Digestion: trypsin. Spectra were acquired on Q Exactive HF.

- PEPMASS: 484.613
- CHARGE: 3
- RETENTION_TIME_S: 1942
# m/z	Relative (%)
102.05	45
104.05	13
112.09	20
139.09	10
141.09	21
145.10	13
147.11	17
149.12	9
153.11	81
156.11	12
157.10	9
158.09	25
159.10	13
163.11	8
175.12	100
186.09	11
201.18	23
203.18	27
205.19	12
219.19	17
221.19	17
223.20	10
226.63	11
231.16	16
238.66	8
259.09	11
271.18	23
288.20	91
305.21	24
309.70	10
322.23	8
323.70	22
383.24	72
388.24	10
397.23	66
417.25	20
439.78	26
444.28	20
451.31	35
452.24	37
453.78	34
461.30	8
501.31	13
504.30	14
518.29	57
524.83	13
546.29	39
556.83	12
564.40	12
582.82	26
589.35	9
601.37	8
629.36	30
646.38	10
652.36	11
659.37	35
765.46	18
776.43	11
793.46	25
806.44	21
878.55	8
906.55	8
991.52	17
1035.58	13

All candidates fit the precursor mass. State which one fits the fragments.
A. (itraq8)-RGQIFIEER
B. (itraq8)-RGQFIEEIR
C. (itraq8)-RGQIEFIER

Candidate B, (itraq8)-RGQFIEEIR. b and y ion matches: 9 for A, 17 for B and 9 for C.

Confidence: 99%
Fragment ions:
175.12  y1 +R
288.20  y2 +I
417.25  y3 +E
546.29  y4 +E
659.37  y5 +I
806.44  y6 +F
991.52  y8 +GQ
231.16  b1^2 +(itraq8)-R
646.38  b3 +GQ
323.70  b3^2
793.46  b4 +F
397.23  b4^2
906.55  b5 +I
453.78  b5^2
1035.58  b6 +E
518.29  b6^2
582.82  b7^2 +E
158.09  y1-NH3
271.18  y2-NH3
501.31  b2-NH3
629.36  b3-NH3
776.43  b4-NH3
765.46  a4
878.55  a5
186.09  internal GQ
259.09  internal EE
102.05  immonium E
112.09  immonium R-NH3